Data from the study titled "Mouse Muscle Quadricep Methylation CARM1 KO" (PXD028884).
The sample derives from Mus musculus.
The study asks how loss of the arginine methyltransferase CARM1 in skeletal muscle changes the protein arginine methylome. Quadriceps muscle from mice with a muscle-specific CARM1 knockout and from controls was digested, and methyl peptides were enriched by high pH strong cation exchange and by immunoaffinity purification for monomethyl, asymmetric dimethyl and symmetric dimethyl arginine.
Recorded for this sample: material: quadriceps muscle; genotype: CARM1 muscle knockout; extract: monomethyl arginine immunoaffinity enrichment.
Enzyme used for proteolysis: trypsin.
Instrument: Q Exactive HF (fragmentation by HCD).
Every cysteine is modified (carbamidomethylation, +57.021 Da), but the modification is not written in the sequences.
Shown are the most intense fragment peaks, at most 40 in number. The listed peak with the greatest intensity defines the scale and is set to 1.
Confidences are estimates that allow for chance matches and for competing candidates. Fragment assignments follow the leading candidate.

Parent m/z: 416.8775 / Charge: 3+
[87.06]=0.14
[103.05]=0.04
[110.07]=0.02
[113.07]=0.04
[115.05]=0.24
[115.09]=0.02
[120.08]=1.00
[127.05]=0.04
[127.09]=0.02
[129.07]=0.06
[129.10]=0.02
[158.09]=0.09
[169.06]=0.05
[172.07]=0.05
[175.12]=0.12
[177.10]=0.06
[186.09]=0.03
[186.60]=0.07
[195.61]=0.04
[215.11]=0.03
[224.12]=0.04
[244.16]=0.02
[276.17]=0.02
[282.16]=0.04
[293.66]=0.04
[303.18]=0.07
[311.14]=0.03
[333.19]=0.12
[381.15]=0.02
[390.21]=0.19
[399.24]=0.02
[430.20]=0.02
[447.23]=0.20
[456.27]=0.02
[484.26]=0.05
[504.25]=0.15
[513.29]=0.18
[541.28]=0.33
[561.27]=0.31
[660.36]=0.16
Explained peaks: 333.19 [y2 +WK]; 390.21 [y3 +G]; 195.61 [y3++]; 447.23 [y4 +G]; 224.12 [y4++]; 561.27 [y5 +N]; 129.10 [y1-H2O]; 430.20 [y4-NH3]
Best candidate: VTKEETNGGWK
ID confidence: 0.90
Chemical formula: C54H85N15O19; Precursor mass error: -3.2 ppm; Backbone bonds with an ion: 4 of 10; Taxon: Mus musculus